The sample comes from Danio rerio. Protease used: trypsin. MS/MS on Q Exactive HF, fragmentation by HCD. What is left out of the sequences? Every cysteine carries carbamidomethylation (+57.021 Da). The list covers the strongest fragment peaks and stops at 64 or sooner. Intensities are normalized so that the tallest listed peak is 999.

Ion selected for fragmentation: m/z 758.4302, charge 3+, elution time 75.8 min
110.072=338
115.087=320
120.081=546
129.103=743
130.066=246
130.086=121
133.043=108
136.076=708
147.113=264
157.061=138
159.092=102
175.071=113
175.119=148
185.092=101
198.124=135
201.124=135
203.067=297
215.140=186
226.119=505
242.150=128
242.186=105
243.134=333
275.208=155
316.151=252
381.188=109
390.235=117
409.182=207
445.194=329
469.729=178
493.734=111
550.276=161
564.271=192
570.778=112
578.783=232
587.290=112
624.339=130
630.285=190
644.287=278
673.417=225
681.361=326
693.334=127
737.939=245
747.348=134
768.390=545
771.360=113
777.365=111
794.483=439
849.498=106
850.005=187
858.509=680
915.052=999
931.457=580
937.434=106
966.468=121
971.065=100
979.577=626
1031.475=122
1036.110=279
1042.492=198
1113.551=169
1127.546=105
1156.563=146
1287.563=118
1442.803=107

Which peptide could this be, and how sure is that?
SDLELQIEGLREELIFLKK (99%)

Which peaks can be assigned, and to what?
147.11 y1
275.21 y2
673.42 y11²⁺
737.94 y12²⁺
794.48 y13²⁺
858.51 y14²⁺
915.05 y15²⁺
979.58 y16²⁺
1036.11 y17²⁺
203.07 b2
316.15 b3
445.19 b4
129.10 y1-H2O
130.09 y1-NH3
849.50 y14-H2O²⁺
850.01 y14-NH3²⁺
971.07 y16-NH3²⁺
175.07 a2
120.08 immonium F

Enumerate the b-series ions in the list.
b2, b3 and b4.